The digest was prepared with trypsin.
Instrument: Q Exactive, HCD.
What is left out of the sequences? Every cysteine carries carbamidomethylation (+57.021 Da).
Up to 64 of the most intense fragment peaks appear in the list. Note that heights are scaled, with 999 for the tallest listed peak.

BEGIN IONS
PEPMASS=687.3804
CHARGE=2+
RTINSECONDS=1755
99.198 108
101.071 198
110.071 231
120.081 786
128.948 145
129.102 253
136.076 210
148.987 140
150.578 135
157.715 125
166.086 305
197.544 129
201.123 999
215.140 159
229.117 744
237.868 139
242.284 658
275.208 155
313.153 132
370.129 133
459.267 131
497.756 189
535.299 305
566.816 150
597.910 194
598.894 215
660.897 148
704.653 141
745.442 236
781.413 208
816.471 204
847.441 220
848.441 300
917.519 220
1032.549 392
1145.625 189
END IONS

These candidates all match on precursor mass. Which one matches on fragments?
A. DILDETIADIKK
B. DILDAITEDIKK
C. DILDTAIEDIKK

Result: C, DILDTAIEDIKK. In terms of matched b and y ions, the counts are 6 for A, 6 for B and 8 for C.

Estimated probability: 0.99
Peaks accounted for: y1-H2O+ = 129.102, a2+ = 201.123, b2+ = 229.117, y2+ = 275.208, y8++ = 459.267, y6+ = 745.442, y7+ = 816.471, y8+ = 917.519, y9+ = 1032.549, y10+ = 1145.625